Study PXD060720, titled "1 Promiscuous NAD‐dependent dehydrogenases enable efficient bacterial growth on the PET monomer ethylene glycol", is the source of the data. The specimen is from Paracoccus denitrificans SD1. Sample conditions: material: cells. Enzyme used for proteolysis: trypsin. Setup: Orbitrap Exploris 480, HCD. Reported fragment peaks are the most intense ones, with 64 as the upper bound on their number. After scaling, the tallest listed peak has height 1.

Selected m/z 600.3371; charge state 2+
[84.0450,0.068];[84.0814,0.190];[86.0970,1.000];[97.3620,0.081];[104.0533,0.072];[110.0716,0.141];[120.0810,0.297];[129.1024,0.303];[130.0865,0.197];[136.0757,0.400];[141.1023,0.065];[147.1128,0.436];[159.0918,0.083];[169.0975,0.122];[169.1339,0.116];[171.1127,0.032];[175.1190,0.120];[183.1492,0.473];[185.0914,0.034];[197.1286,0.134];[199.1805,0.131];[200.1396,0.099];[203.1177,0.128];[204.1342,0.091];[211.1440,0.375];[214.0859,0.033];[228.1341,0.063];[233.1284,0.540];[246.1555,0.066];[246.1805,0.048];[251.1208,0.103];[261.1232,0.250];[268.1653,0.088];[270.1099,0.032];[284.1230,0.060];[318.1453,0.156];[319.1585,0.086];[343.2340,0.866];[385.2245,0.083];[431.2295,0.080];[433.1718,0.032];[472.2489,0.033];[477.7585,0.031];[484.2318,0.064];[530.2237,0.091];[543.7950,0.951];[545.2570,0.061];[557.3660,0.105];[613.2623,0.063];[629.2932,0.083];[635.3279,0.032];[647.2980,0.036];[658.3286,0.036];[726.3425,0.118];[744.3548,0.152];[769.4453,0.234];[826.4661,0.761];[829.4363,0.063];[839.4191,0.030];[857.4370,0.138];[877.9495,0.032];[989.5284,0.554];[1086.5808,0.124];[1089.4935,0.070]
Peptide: LPYGPDTIPVK
Confidence in the match: firm, 99%
Mods: none | Formula: C57H90N12O16 | Mass error: -0.1 ppm | Explained intensity: 77% | Protein: Type VI secretion system contractile sheath large subunit (Pden_2444, A1B4T7) | Residues: 254-264
Fragment assignments:
147.1128 → y1 +K
246.1805 → y2 +V
343.2340 → y3 +P
557.3660 → y5 +TI
769.4453 → y7 +PD
385.2245 → y7(2+)
826.4661 → y8 +G
989.5284 → y9 +Y
1086.5808 → y10 +P
543.7950 → y10(2+)
211.1440 → b2 +LP
431.2295 → b4 +YG
744.3548 → b7 +PDT
857.4370 → b8 +I
129.1024 → y1-18
130.0865 → y1-17
726.3425 → b7-18
183.1492 → a2
169.1339 → int PV-28
197.1286 → int PV
233.1284 → int PY-28
261.1232 → int PY
270.1099 → int GPD
318.1453 → int PYG
433.1718 → int YGPD
530.2237 → int PYGPD
84.0814 → imm K-17
86.0970 → imm L/I
136.0757 → imm Y